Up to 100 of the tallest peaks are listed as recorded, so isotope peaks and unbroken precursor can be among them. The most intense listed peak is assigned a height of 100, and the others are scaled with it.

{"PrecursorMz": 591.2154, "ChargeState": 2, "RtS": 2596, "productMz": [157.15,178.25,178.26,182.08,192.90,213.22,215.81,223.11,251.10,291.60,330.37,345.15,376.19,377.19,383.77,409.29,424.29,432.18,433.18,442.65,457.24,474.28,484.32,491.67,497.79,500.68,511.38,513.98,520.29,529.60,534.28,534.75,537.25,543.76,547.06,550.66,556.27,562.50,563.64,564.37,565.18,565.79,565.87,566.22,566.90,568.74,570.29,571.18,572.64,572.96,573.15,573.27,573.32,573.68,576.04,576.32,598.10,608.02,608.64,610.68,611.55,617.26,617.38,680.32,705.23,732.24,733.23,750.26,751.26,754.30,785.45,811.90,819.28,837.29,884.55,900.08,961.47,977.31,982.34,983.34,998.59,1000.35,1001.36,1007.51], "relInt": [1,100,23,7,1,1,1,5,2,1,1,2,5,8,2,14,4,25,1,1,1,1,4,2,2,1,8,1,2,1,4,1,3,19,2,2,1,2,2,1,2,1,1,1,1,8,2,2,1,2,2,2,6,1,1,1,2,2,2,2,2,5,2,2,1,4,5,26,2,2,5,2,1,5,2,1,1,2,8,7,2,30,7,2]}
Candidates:
1. CENMNGTSYY [90%]
Modifications: none | Molecular formula: C48H68N12O19S2 | Monoisotopic mass: 1180.4165 Da | Mass error: -0.2 ppm | Bonds covered: 3 of 9 | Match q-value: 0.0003 | Source protein: Transcription factor SOX-30 (SOX30, O94993) | Position in protein: 688-697 | Protein's organism: Homo sapiens | Order not fixed by the main ion series: C1-T7
Identified fragments:
* 182.08 = y1
* 345.15 = y2
* 432.18 = y3
* 433.18 = y3 isotope
* 732.24 = b7-H2O
* 733.23 = b7-NH3
* 750.26 = b7
* 751.26 = b7 isotope
* 819.28 = b8-H2O
* 837.29 = b8
* 982.34 = b9-H2O
* 983.34 = b9-H2O isotope
* 1000.35 = b9
* 1001.36 = b9 isotope

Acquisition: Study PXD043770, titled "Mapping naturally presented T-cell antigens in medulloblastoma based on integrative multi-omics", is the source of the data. Sample organism: Homo sapiens. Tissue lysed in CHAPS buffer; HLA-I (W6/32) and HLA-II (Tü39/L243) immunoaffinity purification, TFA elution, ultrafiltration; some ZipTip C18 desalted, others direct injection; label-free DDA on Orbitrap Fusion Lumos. Experimental condition: material: brain tumor tissue; clinical group: medulloblastoma; extract: HLA class I immunoprecipitation (W6/32). Prep note: protease digestion skipped. Data were collected with CID fragmentation on Orbitrap Fusion Lumos.